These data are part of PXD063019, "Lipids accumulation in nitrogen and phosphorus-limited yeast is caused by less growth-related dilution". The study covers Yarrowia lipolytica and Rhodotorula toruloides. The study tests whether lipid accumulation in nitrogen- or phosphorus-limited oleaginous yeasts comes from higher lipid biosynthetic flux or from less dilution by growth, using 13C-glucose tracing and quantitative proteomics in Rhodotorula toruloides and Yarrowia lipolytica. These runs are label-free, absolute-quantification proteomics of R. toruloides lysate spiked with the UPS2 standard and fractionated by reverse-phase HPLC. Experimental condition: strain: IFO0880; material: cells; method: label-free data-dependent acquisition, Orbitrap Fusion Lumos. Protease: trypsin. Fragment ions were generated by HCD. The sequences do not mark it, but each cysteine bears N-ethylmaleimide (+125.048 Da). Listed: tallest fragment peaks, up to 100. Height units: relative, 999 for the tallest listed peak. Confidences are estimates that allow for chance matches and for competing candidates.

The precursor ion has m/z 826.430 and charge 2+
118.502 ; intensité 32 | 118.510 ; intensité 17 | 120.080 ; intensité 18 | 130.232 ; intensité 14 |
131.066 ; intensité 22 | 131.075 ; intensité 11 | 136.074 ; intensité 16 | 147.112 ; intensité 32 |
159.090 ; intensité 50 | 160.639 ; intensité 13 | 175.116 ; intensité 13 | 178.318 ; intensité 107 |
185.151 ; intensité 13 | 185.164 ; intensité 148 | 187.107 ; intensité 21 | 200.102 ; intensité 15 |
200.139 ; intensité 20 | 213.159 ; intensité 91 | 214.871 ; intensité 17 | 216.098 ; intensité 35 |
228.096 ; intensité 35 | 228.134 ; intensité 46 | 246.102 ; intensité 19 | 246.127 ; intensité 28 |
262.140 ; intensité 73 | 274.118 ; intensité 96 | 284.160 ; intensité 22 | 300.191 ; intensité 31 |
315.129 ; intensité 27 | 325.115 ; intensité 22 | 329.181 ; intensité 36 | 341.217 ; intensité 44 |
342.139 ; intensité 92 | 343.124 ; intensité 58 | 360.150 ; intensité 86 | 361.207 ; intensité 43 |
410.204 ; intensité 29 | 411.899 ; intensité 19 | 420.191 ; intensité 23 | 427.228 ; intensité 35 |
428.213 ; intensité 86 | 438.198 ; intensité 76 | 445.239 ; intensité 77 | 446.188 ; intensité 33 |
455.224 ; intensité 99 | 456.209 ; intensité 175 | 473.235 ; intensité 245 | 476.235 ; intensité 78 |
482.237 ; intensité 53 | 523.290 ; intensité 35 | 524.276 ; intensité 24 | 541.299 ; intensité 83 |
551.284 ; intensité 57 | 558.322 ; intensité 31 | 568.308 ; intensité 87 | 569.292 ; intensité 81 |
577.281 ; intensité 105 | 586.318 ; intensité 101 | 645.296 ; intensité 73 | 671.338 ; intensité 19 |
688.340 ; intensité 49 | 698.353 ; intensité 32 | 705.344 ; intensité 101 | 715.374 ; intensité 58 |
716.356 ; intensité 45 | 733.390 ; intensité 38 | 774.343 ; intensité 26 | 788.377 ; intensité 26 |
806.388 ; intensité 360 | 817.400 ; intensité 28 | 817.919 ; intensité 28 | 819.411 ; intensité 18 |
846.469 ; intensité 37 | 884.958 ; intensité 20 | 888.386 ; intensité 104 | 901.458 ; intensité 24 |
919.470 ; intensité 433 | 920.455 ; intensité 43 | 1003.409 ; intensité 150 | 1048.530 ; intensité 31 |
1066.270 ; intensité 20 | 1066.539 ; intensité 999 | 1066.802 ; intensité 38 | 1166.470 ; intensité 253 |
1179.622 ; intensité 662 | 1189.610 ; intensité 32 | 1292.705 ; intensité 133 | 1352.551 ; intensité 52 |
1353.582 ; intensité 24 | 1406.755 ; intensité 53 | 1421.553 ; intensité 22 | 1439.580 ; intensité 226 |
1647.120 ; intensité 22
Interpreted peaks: 147.112 y1 +K; 262.140 y2 +D; 361.207 y3 +V; 476.235 y4 +D; 577.281 y5 +T; 705.344 y6 +Q; 806.388 y7 +T; 919.470 y8 +L; 1066.539 y9 +F; 1179.622 y10 +L; 1292.705 y11 +L; 1406.755 y12 +N; 360.150 b4; 473.235 b5 +L; 586.318 b6 +L; 733.390 b7 +F; 846.469 b8 +L; 788.377 y7-H2O; 901.458 y8-H2O; 1048.530 y9-H2O; 228.096 b3-H2O; 342.139 b4-H2O; 343.124 b4-NH3; 455.224 b5-H2O; 456.209 b5-NH3; 568.308 b6-H2O; 569.292 b6-NH3; 715.374 b7-H2O; 716.356 b7-NH3; 445.239 a5; 558.322 a6; 817.919 prec-NH3++; 200.139 int NL-CO; 216.098 int TN; 228.134 int NL; 329.181 int TNL; 341.217 int NLL; 446.188 int TQTD; 120.080 immonium F
Interpretation: SGTNLLFLTQTDVDK (0.99)
Share of listed intensity explained: 65%
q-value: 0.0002
Precursor neutral mass: 1650.845 Da
Order taken from the database: S1-T3
Likely also present: LVSWYDNEYGYSR/2 at m/z 826.37, with 213.159 b2; 300.191 b3; 482.237 y4; 645.296 y5; 774.343 y6; 888.386 y7; 1003.409 y8; 1166.470 y9; 1352.551 y10; 1439.580 y11